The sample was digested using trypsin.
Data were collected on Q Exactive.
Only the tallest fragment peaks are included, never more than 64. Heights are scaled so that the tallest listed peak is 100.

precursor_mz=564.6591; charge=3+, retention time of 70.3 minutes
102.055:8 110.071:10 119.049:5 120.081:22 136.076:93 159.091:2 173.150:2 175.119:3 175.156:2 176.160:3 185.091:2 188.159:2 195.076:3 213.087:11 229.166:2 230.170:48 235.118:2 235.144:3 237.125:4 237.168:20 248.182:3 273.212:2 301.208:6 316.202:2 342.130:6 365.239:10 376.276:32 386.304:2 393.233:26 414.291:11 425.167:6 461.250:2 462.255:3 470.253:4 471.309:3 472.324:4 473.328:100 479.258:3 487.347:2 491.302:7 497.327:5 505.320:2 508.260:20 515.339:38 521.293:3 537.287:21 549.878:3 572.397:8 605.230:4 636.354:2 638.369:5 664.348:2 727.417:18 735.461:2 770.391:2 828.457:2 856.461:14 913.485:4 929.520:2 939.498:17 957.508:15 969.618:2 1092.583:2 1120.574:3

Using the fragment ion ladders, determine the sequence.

The neutral mass calculated from the precursor m/z 564.6591 and charge 3+ is 1690.955 Da.

Starting from water plus a proton (19.018), the y series reads from the C-terminus:
y1 376.276: +357.258 = K(+229.16)
y2 473.328: +97.052 = P
y3 572.397: +99.069 = V
y4 735.461: +163.064 = Y
Interval from the last y ion to the full peptide (MH+): 956.50 = a gap, not read here

We read the b series from the N-terminus, starting from a proton (1.007):
b1 301.208: +300.201 = A with the terminal +229.16
b2 414.291: +113.083 = L/I
b3 515.339: +101.048 = T
b5 727.417: +212.078 = a gap that could be D + P
b6 856.461: +129.044 = E
b7 957.508: +101.047 = T
b8 1120.574: +163.066 = Y
End of the b ladder to MH+ - H2O: 553.38 = a gap, not read here

Combined: [TMT6plex]-ALT<212.078>ETYVPK[TMT6plex]. These steps give only the mass of each gap. Read L as L or I.

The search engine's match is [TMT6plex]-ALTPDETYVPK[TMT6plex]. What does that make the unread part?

Gap 212.078 -> PD (212.080)
Its calculated mass is 1690.955 Da, and the precursor gives 1690.955.

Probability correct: 99%
Identified fragments: 102.055: immonium E; 136.076: immonium Y; 185.091: internal-PD-CO; 213.087: internal-PD; 230.170: tag ion; 237.168: y2 2+; 273.212: a1; 301.208: b1; 342.130: internal-PDE; 376.276: y1; 414.291: b2; 473.328: y2; 487.347: a3; 497.327: b3-H2O; 515.339: b3; 572.397: y3; 727.417: b5; 735.461: y4; 856.461: b6; 929.520: a7; 939.498: b7-H2O; 957.508: b7; 1092.583: a8; 1120.574: b8